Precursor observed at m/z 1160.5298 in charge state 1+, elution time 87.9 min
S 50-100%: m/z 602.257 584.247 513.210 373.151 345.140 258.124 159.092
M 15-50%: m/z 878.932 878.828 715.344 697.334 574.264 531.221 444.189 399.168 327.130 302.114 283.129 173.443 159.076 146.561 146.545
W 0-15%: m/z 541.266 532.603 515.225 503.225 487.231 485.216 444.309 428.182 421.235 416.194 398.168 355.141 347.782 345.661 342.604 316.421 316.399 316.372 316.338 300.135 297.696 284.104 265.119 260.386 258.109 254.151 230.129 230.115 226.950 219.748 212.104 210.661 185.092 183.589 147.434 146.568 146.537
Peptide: SAADWALYTY - confident, 99%
Bonds covered: 7 of 9
Protein match: Drebrin (DBN1, Q16643)
Location: 25-34
Order not fixed by the main ion series: S1-A2, T9-Y10
What each peak is:
- y2, 283.129
- b2, 159.076
- b3, 230.115
- b4, 345.140
- b5, 531.221
- b6, 602.257
- b7, 715.344
- y2-H2O, 265.119
- y3-H2O, 428.182
- y4-H2O, 541.266
- b5-H2O, 513.210
- b6-H2O, 584.247
- b7-H2O, 697.334
- a5, 503.225
- a6, 574.264
- int WA-CO, 230.129
- int AAD, 258.109
- int WA, 258.124
- int DW, 302.114
- int ADW, 373.151
- int AADW, 444.189
- imm(W), 159.092

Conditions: Species sampled: Homo sapiens. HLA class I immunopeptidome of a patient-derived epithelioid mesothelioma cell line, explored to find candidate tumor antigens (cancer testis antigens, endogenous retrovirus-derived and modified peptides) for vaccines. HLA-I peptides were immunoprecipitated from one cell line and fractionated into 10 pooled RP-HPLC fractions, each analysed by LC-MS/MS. Note that the peptides were measured with no protease digestion. Instrument = Orbitrap Fusion.